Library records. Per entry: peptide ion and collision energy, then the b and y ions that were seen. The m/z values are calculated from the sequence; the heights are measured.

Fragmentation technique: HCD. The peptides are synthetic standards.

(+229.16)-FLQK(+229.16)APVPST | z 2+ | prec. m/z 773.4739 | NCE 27
621.90; 100 b7(2+) | 523.84; 16 b5(2+) | 304.15; 15 y3 | 713.94; 11 b9(2+) |
1242.80; 10 b7 | 1046.68; 7 b5 | 572.37; 5 b6(2+) | 377.24; 4 b1 |
490.32; 4 b2 | 618.38; 3 b3 | 975.64; 3 b4 | 500.27; 2 y5 |
928.57; 2 y7 | 1056.63; 2 y8 | 1169.71; 2 y9 | 571.31; 1 y6 |
670.43; 1 b8(2+)

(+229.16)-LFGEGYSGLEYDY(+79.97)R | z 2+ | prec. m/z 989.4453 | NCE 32
418.15; 100 y2 | 343.25; 46 b1 | 1560.74; 24 b12 | 676.39; 21 b4 |
490.32; 18 b2 | 175.12; 17 y1 | 696.24; 15 y4 | 896.47; 13 b6 |
1302.50; 13 y10 | 1635.64; 13 y13 | 1282.65; 11 b10 | 1040.53; 10 b8 |
733.41; 9 b5 | 547.34; 8 b3 | 1082.42; 8 y8 | 1153.61; 8 b9 |
1488.57; 8 y12 | 1445.71; 6 b11 | 983.50; 5 b7 | 995.39; 5 y7 |
533.18; 4 y3 | 938.37; 4 y6 | 1245.48; 4 y9

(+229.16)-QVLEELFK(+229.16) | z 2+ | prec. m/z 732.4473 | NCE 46
358.23; 100 b1 | 376.28; 68 y1 | 457.30; 47 b2 | 523.34; 37 y2 |
828.47; 34 b5 | 699.42; 31 b4 | 570.38; 22 b3 | 636.43; 14 y3 |
941.55; 8 b6 | 765.47; 6 y4 | 894.51; 4 y5 | 1007.60; 4 y6 |
1088.62; 4 b7

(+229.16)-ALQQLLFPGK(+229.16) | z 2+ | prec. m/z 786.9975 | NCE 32
530.35; 100 y3 | 677.42; 40 y4 | 896.58; 40 b6 | 1043.65; 38 b7 |
783.49; 32 b5 | 670.41; 25 b4 | 542.35; 21 b3 | 790.50; 21 y5 |
301.21; 20 b1 | 414.29; 20 b2 | 903.59; 13 y6 | 376.28; 9 y1 |
1031.65; 8 y7 | 1159.70; 7 y8 | 433.30; 4 y2 | 1272.79; 4 y9 |
1197.72; 1 b9

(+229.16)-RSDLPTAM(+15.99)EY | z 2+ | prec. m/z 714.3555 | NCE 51
588.33; 100 b3 | 182.08; 20 y1 | 399.74; 20 b5(2+) | 701.41; 16 b4 |
386.27; 14 b1 | 450.26; 11 b6(2+) | 473.30; 11 b2 | 899.51; 6 b6 |
970.55; 3 b7 | 485.78; 2 b7(2+) | 798.47; 2 b5

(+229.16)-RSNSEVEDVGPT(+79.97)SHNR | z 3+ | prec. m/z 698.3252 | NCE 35
573.78; 100 b8(2+) | 623.32; 21 b9(2+) | 402.21; 18 b5(2+) | 516.27; 17 b7(2+) |
651.83; 17 b10(2+) | 513.25; 11 y4 | 1146.56; 10 b8 | 175.12; 9 y1 |
451.75; 8 b6(2+) | 289.16; 5 y2 | 803.42; 5 b5 | 426.22; 4 y3 |
848.34; 4 y7 | 902.49; 4 b6 | 1245.63; 4 b9 | 1302.65; 4 b10 |
424.67; 3 y7(2+) | 1031.53; 3 b7 | 257.13; 2 y4(2+) | 337.69; 2 b4(2+) |
947.41; 2 y8

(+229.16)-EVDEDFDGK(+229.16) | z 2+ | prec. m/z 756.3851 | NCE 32
433.30; 100 y2 | 1079.47; 53 b7 | 817.38; 41 b5 | 573.31; 33 b3 |
695.39; 26 y4 | 359.21; 23 b1 | 548.32; 17 y3 | 939.46; 14 y6 |
458.28; 11 b2 | 702.35; 9 b4 | 964.45; 9 b6 | 1054.49; 8 y7 |
810.42; 7 y5 | 1153.56; 7 y8 | 376.28; 6 y1 | 1136.49; 3 b8

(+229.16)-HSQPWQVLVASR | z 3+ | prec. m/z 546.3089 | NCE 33
582.32; 100 b3 | 644.41; 64 y6 | 545.34; 61 y5 | 772.47; 59 y7 |
497.26; 45 b6(2+) | 432.26; 36 y4 | 291.66; 35 b3(2+) | 433.23; 19 b5(2+) |
340.19; 18 b4(2+) | 333.19; 17 y3 | 454.26; 16 b2 | 546.79; 14 b7(2+) |
367.23; 12 b1 | 479.78; 12 y8(2+) | 958.55; 12 y8 | 528.30; 11 y9(2+) |
865.45; 11 b5 | 1055.60; 8 y9 | 175.12; 7 y1 | 993.51; 4 b6 |
262.15; 3 y2 | 679.37; 2 b4 | 273.17; 1 y5(2+) | 652.87; 1 b9(2+) |
1092.58; 1 b7

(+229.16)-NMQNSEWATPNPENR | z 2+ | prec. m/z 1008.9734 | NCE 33
726.35; 100 y6 | 933.43; 68 b6 | 344.21; 66 b1 | 289.16; 64 y2 |
515.26; 52 y4 | 603.31; 47 b3 | 1190.55; 43 b8 | 1291.59; 43 b9 |
475.25; 41 b2 | 1084.52; 41 y9 | 827.40; 38 y7 | 175.12; 34 y1 |
898.44; 34 y8 | 1119.51; 34 b7 | 717.36; 30 b4 | 804.39; 20 b5 |
1300.59; 13 y11 | 1414.63; 13 y12 | 1213.56; 10 y10 | 1502.69; 10 b11 |
629.30; 8 y5 | 1542.69; 8 y13 | 1673.73; 7 y14 | 418.20; 3 y3 |
1728.78; 2 b13

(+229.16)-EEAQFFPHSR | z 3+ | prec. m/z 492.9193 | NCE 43
496.26; 100 y4 | 488.26; 82 b2 | 559.29; 65 b3 | 687.35; 65 b4 |
175.12; 33 y1 | 359.21; 32 b1 | 399.21; 32 y3 | 262.15; 27 y2 |
248.63; 19 y4(2+) | 200.11; 17 y3(2+) | 643.33; 13 y5 | 790.40; 9 y6 |
834.42; 7 b5

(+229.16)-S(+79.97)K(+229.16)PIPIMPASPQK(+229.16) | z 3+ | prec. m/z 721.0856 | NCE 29
688.42; 100 y4 | 856.51; 74 y6 | 601.39; 67 y3 | 653.37; 65 b7(2+) |
587.85; 64 b6(2+) | 482.79; 63 b4(2+) | 428.76; 34 y6(2+) | 376.28; 25 y1 |
301.20; 22 y3(2+) | 987.55; 17 y7 | 494.28; 14 y7(2+) | 759.46; 13 y5 |
377.72; 12 b2(2+) | 1197.69; 11 y9 | 344.71; 10 y4(2+) | 737.42; 8 b9(2+) |
397.17; 7 b1 | 531.31; 7 b5(2+) | 504.33; 6 y2 | 599.35; 5 y9(2+) |
883.04; 5 y12(2+) | 964.56; 5 b4 | 1100.63; 3 y8 | 1305.74; 3 b7 |
1407.82; 3 y11 | 701.90; 2 b8(2+) | 1174.70; 2 b6 | 252.67; 1 y2(2+)